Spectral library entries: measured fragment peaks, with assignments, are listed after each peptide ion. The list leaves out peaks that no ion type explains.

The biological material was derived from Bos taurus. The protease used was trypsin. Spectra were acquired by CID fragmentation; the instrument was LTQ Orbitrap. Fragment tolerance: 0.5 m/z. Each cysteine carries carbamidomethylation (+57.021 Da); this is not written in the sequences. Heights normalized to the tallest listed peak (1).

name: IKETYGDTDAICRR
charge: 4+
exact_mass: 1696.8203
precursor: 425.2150
peak_mz: [136.04, 338.22, 343.20, 349.35, 446.53, 503.96, 529.05, 532.43, 635.39, 636.49]
int: [0.02, 0.13, 0.06, 0.15, 0.27, 0.25, 0.24, 1.00, 0.05, 0.02]
assignment: ["imm. Y", "y5++", "a3", "y9-H2O+++", "y7++", "y8++", "y13+++", "y9++", "b5", "b5 13C"]
ID confidence: secure

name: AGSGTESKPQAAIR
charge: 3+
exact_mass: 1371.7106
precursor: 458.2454
peak_mz: [175.09, 198.19, 328.20, 374.05, 392.26, 409.66, 430.39, 491.31, 500.34, 503.24, 550.94, 570.39, 579.43, 622.82, 651.46, 655.44]
int: [0.03, 0.03, 0.10, 0.03, 0.04, 1.00, 0.08, 0.09, 0.11, 0.03, 0.18, 0.12, 0.15, 0.08, 0.03, 0.13]
assignment: ["y1", "b3-H2O", "y6++ or y9-H2O+++", "b5", "y7++", "y12-H2O+++", "y4", "y9-H2O++", "y9++", "b6", "y10++", "y11-H2O++", "y11++", "y12++", "y13++", "y6"]
ID confidence: secure

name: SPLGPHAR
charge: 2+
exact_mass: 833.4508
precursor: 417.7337
peak_mz: [175.04, 185.17, 240.61, 246.12, 269.25, 280.16, 298.29, 325.71, 337.24, 355.18, 374.11, 383.43, 480.32, 481.28, 537.35, 538.28, 571.54, 650.48, 651.50]
int: [0.03, 0.04, 0.09, 0.04, 0.07, 0.40, 0.07, 0.20, 0.03, 0.06, 0.19, 0.03, 0.36, 0.04, 1.00, 0.15, 0.03, 0.22, 0.04]
assignment: ["y1", "b2", "y4++", "y2", "y5++", "b3-H2O", "b3", "y6++", "b4-H2O", "b4", "y7++", "y3", "y4", "y4 13C", "y5", "y5 13C", "b6-H2O", "y6", "y6 13C"]
ID confidence: secure

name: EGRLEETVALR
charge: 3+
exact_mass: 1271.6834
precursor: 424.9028
peak_mz: [288.26, 325.22, 359.17, 360.30, 399.28, 438.30, 448.83, 458.41, 559.55, 567.31, 696.45]
int: [0.12, 0.09, 1.00, 0.05, 0.11, 0.11, 0.15, 0.24, 0.12, 0.22, 0.14]
assignment: ["y2", "b3-H2O", "y3", "y3 13C", "b7-H2O++", "b4-H2O", "b8-H2O++", "y4", "y5", "b5-H2O", "b6-H2O"]
ID confidence: secure

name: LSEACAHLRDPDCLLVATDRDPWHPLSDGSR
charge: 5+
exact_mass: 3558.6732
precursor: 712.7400
peak_mz: [319.18, 366.33, 521.19, 576.57, 634.44, 731.45, 732.40, 763.40, 803.84, 820.18, 855.85, 868.59, 869.65, 876.60, 905.22, 961.67]
int: [0.18, 0.12, 0.19, 0.73, 0.10, 0.73, 0.25, 0.10, 1.00, 0.25, 0.19, 0.14, 0.10, 0.18, 0.20, 0.11]
assignment: ["y3", "y7++", "y5", "y10++", "y6", "y7", "y7 13C", "b13++", "b21+++", "b14++ or y14++", "y15++", "y8", "y8 13C", "b15++", "y16++", "y17++ or b17++"]
ID confidence: secure